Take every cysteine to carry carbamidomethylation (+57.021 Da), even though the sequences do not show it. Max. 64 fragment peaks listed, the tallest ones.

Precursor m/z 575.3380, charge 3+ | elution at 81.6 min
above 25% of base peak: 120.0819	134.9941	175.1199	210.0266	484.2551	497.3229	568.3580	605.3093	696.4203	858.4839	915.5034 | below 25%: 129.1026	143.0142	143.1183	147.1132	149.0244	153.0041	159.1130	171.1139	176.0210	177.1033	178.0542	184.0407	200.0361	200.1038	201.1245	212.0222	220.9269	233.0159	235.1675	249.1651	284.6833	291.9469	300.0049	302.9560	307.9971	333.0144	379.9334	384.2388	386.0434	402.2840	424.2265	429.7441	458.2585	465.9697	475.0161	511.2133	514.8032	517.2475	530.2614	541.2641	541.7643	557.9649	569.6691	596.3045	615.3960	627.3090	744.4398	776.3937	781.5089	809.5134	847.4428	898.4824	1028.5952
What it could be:
#1 RQVIAQIGNENVVKR | 99%
Modified residues: none
Molecular formula: C73H130N26O22
Monoisotopic mass: 1722.9853 Da
Precursor mass error: +4.0 ppm
Cleavages seen: 10 of 14
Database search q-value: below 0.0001
Neutral mass: 1722.992 Da
Order not shown by the fragments: R1-V3, N11-V12, V13-K14
Marked peaks:
ion	m/z
y_1	175.1199
b_4^2+	249.1651
b_5^2+	284.6833
b_3	384.2388
y_3	402.2840
y_7^2+	429.7441
y_8^2+	458.2585
b_4	497.3229
y_9^2+	514.8032
b_5	568.3580
p-NH3^3+	569.6691
y_5	615.3960
b_6	696.4203
y_6	744.4398
a_7	781.5089
b_7	809.5134
y_7	858.4839
y_8-NH3	898.4824
y_8	915.5034
y_9	1028.5952

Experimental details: Enzyme: trypsin. Measurements were performed with Q Exactive as the instrument.